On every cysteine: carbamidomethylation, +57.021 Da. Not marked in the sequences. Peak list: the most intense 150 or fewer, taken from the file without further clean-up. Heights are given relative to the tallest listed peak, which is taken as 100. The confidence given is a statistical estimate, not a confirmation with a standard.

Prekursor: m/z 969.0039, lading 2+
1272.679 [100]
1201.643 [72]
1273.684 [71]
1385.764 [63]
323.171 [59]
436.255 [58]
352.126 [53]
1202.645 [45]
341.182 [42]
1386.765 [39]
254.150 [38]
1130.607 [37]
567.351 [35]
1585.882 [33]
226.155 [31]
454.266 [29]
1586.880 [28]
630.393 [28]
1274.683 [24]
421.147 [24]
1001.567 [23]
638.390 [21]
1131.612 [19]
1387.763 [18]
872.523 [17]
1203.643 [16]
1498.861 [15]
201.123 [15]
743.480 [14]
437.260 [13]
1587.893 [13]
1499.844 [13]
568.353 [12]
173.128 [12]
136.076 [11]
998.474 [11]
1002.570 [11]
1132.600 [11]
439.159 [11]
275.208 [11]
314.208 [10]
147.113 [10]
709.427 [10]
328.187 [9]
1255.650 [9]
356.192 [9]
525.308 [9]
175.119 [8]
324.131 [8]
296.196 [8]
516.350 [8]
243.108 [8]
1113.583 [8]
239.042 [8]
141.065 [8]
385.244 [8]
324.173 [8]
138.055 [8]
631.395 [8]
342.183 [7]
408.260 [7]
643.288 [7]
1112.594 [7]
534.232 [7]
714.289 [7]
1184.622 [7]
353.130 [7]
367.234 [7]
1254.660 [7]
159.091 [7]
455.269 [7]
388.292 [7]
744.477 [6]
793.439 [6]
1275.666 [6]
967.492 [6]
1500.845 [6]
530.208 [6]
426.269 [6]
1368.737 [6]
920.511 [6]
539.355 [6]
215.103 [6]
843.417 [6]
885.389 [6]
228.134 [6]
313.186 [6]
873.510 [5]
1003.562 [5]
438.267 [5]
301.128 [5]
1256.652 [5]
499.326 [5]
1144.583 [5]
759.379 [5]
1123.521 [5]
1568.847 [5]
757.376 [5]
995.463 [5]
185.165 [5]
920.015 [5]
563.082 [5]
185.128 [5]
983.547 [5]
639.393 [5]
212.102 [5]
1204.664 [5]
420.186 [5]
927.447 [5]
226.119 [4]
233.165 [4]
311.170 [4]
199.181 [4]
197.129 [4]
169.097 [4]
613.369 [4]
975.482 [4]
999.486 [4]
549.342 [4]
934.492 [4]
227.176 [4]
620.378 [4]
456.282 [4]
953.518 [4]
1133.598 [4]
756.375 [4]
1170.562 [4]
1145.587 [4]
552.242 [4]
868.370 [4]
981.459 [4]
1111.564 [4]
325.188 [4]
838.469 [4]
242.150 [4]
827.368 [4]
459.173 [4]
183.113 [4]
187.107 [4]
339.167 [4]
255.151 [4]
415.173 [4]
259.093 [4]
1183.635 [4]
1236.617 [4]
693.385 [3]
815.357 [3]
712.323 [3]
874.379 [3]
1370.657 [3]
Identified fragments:
- 1272.679: y11+
- 1201.643: y10+
- 1273.684: y11+ 13C
- 1385.764: y12+
- 352.126: b3+
- 1202.645: y10+ 13C
- 341.182: b4-H3PO4+
- 1386.765: y12+ 13C
- 254.150: b3-H3PO4+
- 1130.607: y9+
- 567.351: b6-H3PO4+
- 1585.882: y14+
- 454.266: b5-H3PO4+
- 1586.880: y14+ 13C
- 630.393: y5+
- 1274.683: y11+ 13C2
- 421.147: b4-H2O+
- 1001.567: y8+
- 638.390: b7-H3PO4+
- 1131.612: y9+ 13C
- 1387.763: y12+ 13C2
- 872.523: y7+
- 1203.643: y10+ 13C2
- 1498.861: y13+
- 201.123: internal-IS
- 743.480: y6+
- 1587.893: y14+ 13C2
- 568.353: b6-H3PO4+ 13C
- 173.128: internal-IS-CO
- 1002.570: y8+ 13C
- 439.159: b4+
- 275.208: y2+
- 314.208: internal-ISL
- 147.113: y1+
- 709.427: b8-H3PO4+
- 1255.650: y11-NH3+
- 356.192: internal-INQ
- 324.131: a3+
- 296.196: internal-ISL-H2O
- 516.350: y4+
- 243.108: internal-NQ
- 1113.583: y9-NH3+
- 239.042: b2+
- 141.065: b2-H3PO4+
- 385.244: internal-AISL
- 631.395: y5+ 13C
- 342.183: b4-H3PO4+ 13C
- 1112.594: y9-H2O+
- 534.232: b5-H2O+
- 1184.622: y10-NH3+
- 353.130: b3+ 13C
- 1254.660: y11-H2O+
- 455.269: b5-H3PO4+ 13C
- 388.292: y3+
- 744.477: y6+ 13C
- 793.439: y14++
- 1368.737: y12-NH3+
- 920.511: precursor-H3PO4++ 13C
- 228.134: internal-IN
- 1256.652: y11-NH3+ 13C
- 499.326: y4-NH3+
- 1568.847: y14-NH3+
- 920.015: precursor-H3PO4++
- 185.128: internal-AI
- 983.547: y8-H2O+
- 639.393: b7-H3PO4+ 13C
- 199.181: internal-LL-CO
- 613.369: y5-NH3+
- 227.176: internal-LL
- 552.242: b5+
- 838.469: b9-H3PO4+
- 242.150: internal-QL
- 459.173: internal-AEEE
- 183.113: internal-IS-H2O
- 255.151: b3-H3PO4+ 13C
- 259.093: internal-EE
- 1183.635: y10-H2O+
- 693.385: y12++
Suggested sequence: S[+79.9663]AISLLAAEEEINQLKK
Chance of being right: 0.98
Mods: phosphorylation on S1 | Formula: C81H142N21O31P | Theoretical neutral mass: 1935.9918 Da | Error: +0.7 ppm | Cleavages seen: 15 of 16 | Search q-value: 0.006 | Observed mass: 1935.993 Da | Stretches of unproven order: S1-A2

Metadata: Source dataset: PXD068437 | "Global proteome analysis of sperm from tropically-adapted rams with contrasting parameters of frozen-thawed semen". organism=Ovis aries. Proteins were cut into peptides with trypsin. Acquisition instrument: Q Exactive Plus.